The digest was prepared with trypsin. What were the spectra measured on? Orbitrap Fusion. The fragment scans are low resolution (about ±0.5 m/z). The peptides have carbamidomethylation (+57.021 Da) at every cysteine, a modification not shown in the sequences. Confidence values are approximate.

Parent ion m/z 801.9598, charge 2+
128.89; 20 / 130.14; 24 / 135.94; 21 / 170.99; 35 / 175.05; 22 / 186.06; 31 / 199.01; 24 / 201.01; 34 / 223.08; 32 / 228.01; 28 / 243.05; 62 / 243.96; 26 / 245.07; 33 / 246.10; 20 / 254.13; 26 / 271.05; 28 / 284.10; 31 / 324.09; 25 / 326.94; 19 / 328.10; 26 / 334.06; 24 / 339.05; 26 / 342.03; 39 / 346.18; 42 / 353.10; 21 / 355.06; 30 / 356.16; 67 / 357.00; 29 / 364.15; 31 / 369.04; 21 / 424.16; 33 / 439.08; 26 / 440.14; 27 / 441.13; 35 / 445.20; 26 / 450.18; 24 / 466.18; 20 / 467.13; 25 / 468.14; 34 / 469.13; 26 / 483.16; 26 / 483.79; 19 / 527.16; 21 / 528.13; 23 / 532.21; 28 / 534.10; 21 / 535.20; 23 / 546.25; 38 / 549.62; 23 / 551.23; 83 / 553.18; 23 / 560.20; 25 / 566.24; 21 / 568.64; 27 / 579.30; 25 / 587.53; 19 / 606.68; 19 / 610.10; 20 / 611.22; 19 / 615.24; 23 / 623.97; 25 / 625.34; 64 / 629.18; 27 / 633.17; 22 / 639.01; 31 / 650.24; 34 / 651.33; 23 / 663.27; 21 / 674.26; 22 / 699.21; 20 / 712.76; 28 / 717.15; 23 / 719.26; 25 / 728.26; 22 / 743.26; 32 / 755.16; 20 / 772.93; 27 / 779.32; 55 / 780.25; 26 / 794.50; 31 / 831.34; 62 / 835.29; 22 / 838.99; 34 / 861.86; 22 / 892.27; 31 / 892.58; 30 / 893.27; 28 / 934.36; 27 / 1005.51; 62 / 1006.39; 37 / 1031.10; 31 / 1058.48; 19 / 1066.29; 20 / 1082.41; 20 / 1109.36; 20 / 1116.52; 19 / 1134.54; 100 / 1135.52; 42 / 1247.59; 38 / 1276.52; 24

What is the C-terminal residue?
K (lysine).

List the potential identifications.
LGGQIEIIEVTGFVK
Chance of being right: 99%
Could also be: -

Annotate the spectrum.
b2 170.99, b3 228.01, y2 246.10, a4 328.10, b4-NH3 339.05, b4 356.16, y4 450.18, y5 551.23, y6 650.24, y7 779.32, y7+i 780.25, y8 892.27, y9 1005.51, y9+i 1006.39, y10-H2O 1116.52, y10 1134.54, y10+i 1135.52, y11 1247.59

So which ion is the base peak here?
The signal at m/z 1134.54 is annotated y10: the last 10 residues (EIIEVTGFVK), charge 1+.

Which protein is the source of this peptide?
FAD dependent oxidoreductase (Tery_2018, Q113Q8), residues 163 to 177.

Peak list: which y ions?
y2, y4, y5, y6, y7, y8, y9, y10 and y11.

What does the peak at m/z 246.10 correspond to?
m/z 246.10 = y2; the last 2 residues (VK), charge 1+.